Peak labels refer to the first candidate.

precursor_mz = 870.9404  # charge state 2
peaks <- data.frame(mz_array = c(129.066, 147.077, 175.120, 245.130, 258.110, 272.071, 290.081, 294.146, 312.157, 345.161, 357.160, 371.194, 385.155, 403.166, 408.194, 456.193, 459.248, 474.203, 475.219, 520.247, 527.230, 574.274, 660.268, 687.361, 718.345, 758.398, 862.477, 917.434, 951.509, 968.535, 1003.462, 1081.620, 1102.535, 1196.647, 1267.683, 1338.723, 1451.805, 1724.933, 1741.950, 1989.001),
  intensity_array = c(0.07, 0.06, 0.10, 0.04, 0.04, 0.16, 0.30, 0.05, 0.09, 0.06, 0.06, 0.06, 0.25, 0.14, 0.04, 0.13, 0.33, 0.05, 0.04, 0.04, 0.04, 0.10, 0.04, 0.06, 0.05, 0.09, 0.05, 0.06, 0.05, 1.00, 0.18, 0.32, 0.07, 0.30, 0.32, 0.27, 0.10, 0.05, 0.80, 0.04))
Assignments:
| m/z | ion |
|---|---|
| 175.120 | y1 +R |
| 459.248 | y3 +HF |
| 574.274 | y4 +D |
| 687.361 | y5 +I |
| 758.398 | y6 +A |
| 968.535 | y8 +PL |
| 1081.620 | y9 +L |
| 1196.647 | y10 +D |
| 1267.683 | y11 +A |
| 1338.723 | y12 +A |
| 1451.805 | y13 +L |
| 290.081 | b2 +EC[Carbamidomethyl] |
| 403.166 | b3 +L |
| 474.203 | b4 +A |
| 660.268 | b6 +AD |
| 951.509 | y8-NH3 |
| 272.071 | b2-H2O |
| 385.155 | b3-H2O |
| 456.193 | b4-H2O |
| 527.230 | b5-H2O |
| 258.110 | internal-AAD |
| 345.161 | internal-C[Carbamidomethyl]LA |
| 371.194 | internal-LAAD |
Candidate sequences:
1) EC[Carbamidomethyl]LAADLPLAIDHFR | 0.99
Mods: carbamidomethylation on C2 | Monoisotopic mass: 1739.8665 Da | Bonds covered: 11 of 14 | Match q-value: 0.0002 | Protein's organism: Streptomyces rimosus | Observed mass: 1739.866 Da | Order taken from the database: E1-C2, P8-L9, H13-F14

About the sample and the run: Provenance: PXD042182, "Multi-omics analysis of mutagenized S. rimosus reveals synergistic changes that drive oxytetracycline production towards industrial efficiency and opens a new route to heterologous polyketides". The specimen is from Streptomyces rimosus subsp. rimosus. Recorded for this sample: material: cells. The protease here was trypsin. The spectra were recorded on Q Exactive HF. Fragments with a clear isotope pattern were recalculated as singly charged ions.